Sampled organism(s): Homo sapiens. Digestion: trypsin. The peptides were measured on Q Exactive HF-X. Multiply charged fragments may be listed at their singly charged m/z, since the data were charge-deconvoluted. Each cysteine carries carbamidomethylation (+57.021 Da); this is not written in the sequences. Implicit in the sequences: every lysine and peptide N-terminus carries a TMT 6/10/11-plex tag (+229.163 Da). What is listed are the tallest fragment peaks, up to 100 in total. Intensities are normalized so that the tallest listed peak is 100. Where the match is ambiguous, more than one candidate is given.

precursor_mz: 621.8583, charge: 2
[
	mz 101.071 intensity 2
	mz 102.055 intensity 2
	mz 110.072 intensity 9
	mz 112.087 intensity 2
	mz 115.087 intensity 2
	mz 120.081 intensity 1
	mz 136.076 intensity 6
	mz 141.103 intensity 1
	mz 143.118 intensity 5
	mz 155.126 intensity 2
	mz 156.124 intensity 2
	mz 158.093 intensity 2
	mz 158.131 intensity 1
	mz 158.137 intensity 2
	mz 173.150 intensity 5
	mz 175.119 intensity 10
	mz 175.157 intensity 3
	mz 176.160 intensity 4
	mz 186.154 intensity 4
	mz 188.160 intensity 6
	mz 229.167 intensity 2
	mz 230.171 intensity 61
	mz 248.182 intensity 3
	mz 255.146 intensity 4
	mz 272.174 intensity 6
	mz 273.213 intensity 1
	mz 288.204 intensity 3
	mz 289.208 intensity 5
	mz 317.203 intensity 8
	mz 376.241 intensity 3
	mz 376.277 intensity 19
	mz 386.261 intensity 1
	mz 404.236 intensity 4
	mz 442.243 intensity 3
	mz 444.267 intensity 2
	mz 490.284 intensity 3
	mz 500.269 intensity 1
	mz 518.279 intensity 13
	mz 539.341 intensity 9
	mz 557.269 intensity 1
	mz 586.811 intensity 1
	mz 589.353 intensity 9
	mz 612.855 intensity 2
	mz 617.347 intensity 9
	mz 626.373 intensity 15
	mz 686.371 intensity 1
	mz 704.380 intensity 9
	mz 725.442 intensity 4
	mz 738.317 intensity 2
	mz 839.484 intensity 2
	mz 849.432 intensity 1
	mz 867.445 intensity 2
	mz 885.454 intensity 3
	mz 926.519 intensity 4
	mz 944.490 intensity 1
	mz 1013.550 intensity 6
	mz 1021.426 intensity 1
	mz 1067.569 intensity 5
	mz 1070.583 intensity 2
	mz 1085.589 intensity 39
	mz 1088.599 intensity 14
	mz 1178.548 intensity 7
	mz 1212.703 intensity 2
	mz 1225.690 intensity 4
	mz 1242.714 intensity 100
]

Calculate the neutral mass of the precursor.
1241.702 Da = 2 × (m/z − 1.00728).

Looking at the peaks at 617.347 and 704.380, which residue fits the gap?
For a gap of 87.033, the match is serine (S), with residue mass 87.032.

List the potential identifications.
SSNVSYK (prob. 99%)

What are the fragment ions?
136.076,immonium Y
230.171,intact tag
289.208,a1
317.203,b1
376.241,a2
376.277,y1
404.236,b2
490.284,a3
500.269,b3-H2O
518.279,b3
539.341,y2
589.353,a4
612.855,p-H2O++
617.347,b4
626.373,y3
686.371,b5-H2O
704.380,b5
725.442,y4
839.484,y5
849.432,b6-H2O
867.445,b6
926.519,y6
1242.714,p

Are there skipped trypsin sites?
Missed sites: 0.